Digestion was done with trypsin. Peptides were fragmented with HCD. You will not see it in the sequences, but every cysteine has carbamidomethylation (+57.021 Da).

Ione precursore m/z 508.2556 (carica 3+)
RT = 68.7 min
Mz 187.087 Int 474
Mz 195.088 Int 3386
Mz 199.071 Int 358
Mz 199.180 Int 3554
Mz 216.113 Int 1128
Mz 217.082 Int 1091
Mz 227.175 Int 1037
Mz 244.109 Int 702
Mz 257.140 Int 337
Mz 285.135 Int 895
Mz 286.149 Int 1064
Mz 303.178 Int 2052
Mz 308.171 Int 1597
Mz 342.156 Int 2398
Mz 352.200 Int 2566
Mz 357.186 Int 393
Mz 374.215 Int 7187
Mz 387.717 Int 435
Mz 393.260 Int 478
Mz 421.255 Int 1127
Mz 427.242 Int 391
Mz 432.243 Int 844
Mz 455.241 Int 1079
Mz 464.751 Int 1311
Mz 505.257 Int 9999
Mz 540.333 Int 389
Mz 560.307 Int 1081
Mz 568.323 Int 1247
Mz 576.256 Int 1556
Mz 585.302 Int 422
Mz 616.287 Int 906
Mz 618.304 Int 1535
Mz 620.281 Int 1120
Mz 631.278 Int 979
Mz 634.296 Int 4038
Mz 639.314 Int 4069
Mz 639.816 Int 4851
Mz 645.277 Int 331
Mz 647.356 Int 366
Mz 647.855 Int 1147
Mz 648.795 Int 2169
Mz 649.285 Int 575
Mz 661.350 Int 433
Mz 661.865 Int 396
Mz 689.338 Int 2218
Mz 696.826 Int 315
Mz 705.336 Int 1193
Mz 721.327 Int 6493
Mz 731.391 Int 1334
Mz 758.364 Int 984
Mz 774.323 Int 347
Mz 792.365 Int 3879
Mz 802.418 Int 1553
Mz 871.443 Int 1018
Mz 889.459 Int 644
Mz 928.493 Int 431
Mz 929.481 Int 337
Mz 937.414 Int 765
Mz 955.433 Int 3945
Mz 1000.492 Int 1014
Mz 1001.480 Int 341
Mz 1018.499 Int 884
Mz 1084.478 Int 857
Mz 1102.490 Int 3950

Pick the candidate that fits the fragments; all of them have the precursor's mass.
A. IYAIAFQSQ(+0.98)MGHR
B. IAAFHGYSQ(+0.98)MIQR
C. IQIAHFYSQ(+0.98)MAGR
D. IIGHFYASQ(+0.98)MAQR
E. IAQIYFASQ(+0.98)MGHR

D, sequence IIGHFYASQ(+0.98)MAQR. Matched b and y ions per candidate: 1 for A, 3 for B, 2 for C, 18 for D and 1 for E.

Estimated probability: 0.99
What each peak is: internal GH 195.088; internal SQ(+0.98)-H2O 199.071; a2 199.180; internal SQ(+0.98) 217.082; b2 227.175; internal HF-CO 257.140; internal HF 285.135; y2-NH3 286.149; y2 303.178; internal IGH 308.171; internal GHF 342.156; y3-NH3 357.186; y3 374.215; a4 393.260; b4 421.255; internal IGHF 455.241; y4 505.257; a5 540.333; b5 568.323; y10(2+) 620.281; y5 634.296; y11(2+) 648.795; y12-NH3(2+) 696.826; y12(2+) 705.336; y6 721.327; b6 731.391; y7 792.365; b7 802.418; b8-H2O 871.443; b8 889.459; y8-H2O 937.414; y8 955.433; b9-H2O 1000.492; b9-NH3 1001.480; b9 1018.499; y9-H2O 1084.478; y9 1102.490